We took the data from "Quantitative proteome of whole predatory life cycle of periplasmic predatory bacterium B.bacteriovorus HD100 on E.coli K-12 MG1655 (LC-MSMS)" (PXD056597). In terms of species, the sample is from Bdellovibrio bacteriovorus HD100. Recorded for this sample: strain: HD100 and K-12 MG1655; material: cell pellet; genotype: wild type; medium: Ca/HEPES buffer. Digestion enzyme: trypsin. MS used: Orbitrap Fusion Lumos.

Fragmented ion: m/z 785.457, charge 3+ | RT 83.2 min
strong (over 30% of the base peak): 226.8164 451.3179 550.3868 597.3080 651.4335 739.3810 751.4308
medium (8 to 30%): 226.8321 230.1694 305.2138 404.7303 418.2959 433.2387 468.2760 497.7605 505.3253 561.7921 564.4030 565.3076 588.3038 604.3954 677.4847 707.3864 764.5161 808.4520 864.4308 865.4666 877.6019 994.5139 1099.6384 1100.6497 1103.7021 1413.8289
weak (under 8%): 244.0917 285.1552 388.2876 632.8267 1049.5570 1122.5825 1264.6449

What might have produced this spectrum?
(tmtpro)-ISVM(ox)GGEQAANVLLTVK(tmtpro), 99%

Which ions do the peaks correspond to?
y1 451.3179; y2 550.3868; y3 651.4335; y4 764.5161; y5 877.6019; b1 418.2959; b2 505.3253; b3 604.3954; b4 751.4308; b5 808.4520; b6 865.4666; b7 994.5139; b8 1122.5825; b10 1264.6449; internal GGE 244.0917; internal ANV 285.1552; whole tag 305.2138

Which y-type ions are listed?
y1, y2, y3, y4 and y5.

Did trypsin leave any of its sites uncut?
Count: 0.

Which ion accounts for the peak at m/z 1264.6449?
Ion b10 is the peak at m/z 1264.6449: the first 10 residues (ISVMGGEQAA), charge 1+.